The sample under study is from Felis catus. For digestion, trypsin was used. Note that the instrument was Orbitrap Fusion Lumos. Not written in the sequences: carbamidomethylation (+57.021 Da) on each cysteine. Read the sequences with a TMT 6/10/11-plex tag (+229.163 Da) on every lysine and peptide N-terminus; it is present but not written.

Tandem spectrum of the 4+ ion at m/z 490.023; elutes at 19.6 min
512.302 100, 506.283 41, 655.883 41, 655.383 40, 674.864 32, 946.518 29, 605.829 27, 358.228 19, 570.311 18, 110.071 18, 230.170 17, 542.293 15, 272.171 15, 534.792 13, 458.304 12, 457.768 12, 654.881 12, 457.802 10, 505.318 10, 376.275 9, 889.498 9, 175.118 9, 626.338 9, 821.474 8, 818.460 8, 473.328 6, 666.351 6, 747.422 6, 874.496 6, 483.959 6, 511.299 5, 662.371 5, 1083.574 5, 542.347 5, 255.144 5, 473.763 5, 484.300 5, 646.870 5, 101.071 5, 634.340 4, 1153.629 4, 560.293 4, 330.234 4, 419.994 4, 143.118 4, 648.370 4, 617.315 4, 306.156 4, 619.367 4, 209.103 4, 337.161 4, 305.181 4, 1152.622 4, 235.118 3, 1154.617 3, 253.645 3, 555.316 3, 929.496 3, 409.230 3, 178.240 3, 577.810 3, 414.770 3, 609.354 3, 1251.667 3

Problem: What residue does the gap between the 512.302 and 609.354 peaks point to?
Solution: Here the gap is 97.052, a match for proline (P) with its residue mass of 97.053.

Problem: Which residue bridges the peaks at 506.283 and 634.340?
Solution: Between the peaks lies a gap of 128.057, matching glutamine (Q), for which the residue mass is 128.059.

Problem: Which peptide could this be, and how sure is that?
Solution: {"GAPGPPPAHGAALQPHPR": "high, 99%"}

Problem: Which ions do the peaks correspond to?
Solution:
* 101.071 = immonium Q
* 110.071 = immonium H
* 175.118 = y1
* 209.103 = int AH
* 230.170 = whole tag
* 235.118 = int PH
* 253.645 = y4++
* 255.144 = y2-NH3
* 272.171 = y2
* 306.156 = int PAH
* 330.234 = a2
* 337.161 = int AHGA
* 358.228 = b2
* 409.230 = y3
* 473.763 = y9++
* 506.283 = y4
* 512.302 = b4
* 534.792 = b10++
* 542.293 = y10++
* 570.311 = b11++
* 577.810 = y11++
* 605.829 = b12++
* 609.354 = b5
* 617.315 = y5-NH3
* 626.338 = y12++
* 634.340 = y5
* 662.371 = b13++
* 666.351 = y13-NH3++
* 674.864 = y13++
* 747.422 = y6
* 818.460 = y7
* 874.496 = b8
* 889.498 = y8
* 929.496 = y9-NH3
* 946.518 = y9
* 1083.574 = y10
* 1154.617 = y11
* 1251.667 = y12

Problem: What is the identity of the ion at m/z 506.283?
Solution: m/z 506.283 corresponds to y4, i.e. the last 4 residues (PHPR), charge 1+.

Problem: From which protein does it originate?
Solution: LIM zinc-binding domain-containing protein (TRIP6, A0ABI7W8S2), residues 26 to 43.